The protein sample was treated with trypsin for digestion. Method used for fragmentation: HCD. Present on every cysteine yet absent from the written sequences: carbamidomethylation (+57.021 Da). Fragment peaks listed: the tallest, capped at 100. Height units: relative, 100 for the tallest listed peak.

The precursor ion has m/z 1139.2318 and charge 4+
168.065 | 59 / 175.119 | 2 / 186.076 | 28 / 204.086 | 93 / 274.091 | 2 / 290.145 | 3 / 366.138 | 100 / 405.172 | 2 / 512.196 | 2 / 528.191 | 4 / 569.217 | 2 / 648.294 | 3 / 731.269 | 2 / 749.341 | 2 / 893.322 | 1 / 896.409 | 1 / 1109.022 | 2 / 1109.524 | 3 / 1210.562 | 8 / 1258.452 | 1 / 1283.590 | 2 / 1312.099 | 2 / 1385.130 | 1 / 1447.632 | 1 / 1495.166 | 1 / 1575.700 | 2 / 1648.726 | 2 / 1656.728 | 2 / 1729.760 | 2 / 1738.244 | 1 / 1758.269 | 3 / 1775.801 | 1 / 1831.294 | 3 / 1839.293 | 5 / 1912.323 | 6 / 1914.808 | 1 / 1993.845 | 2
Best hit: SLGSGGSVSQLFSN(HexNAc6Hex6Fuc1)FTGSVDDR
Reliability: fairly confident, 90%
Other contenders: none in contention
Calculated monoisotopic mass: 4552.8856 Da
Intensity explained: 89%
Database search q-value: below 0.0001
Marked peaks:
175.12  y1
290.15  y2
405.17  y3
648.29  y6
749.34  y7
896.41  y8
168.07  oxonium HexNAc-2H2O
186.08  oxonium HexNAc-H2O
204.09  oxonium HexNAc
366.14  oxonium HexHexNAc
512.20  oxonium HexHexNAcFuc
528.19  oxonium Hex2HexNAc
1109.02  Y0^2+
1210.56  Y1^2+
1283.59  Y1+Fuc^2+
1312.10  Y2^2+
1385.13  Y2+Fuc^2+
1109.52  Y0^2+ iso1